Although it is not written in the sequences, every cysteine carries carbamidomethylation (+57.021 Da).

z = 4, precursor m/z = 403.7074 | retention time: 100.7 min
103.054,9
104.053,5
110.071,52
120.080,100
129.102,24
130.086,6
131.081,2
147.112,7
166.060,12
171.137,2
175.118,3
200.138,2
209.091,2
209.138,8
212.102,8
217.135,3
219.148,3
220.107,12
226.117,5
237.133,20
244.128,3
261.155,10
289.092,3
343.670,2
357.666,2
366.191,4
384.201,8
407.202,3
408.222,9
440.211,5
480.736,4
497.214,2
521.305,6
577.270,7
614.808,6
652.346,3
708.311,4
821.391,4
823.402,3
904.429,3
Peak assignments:
| m/z | ion |
|---|---|
| 147.112 | y1 +K |
| 261.155 | y2 +N |
| 131.081 | y2 2+ |
| 408.222 | y3 +F |
| 521.305 | y4 +I |
| 652.346 | y5 +M |
| 904.429 | y7 +DH |
| 614.808 | y10 2+ +PNI |
| 384.201 | b3 +FVH |
| 823.402 | b7 |
| 480.736 | b8 2+ +H |
| 129.102 | y1-H2O |
| 130.086 | y1-NH3 |
| 244.128 | y2-NH3 |
| 366.191 | b3-H2O |
| 219.148 | a2 |
| 209.138 | VH-CO internal |
| 212.102 | PN internal |
| 237.133 | VH internal |
| 440.211 | PNID internal |
| 497.214 | IDHM internal |
| 577.270 | PNIDH internal |
| 708.311 | PNIDHM internal |
| 104.053 | imm M |
| 110.071 | imm H |
| 120.080 | imm F |
Proposed sequence: FVHPNIDHMIFNK
Confidence: confident
Lower-ranked matches: n/a
Mods: none | Chemical formula: C75H110N20O18S | Monoisotopic mass: 1610.8028 Da | Matched intensity: 83% | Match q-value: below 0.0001 | Residues whose order the peaks leave open: F1-H3, P4-I6

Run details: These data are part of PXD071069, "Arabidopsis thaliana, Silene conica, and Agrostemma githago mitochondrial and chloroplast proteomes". Recorded for this sample: organism: Arabidopsis thaliana; strain: Col-0; material: purified chloroplasts from rosette leaves; time: about 9 weeks after sowing; medium: potting mix, short day (10 h light); extract: PreOmics iST lysis, S-trap tryptic digest. Proteins were cut into peptides with trypsin. The spectra come from Q Exactive HF, and fragmentation was by HCD.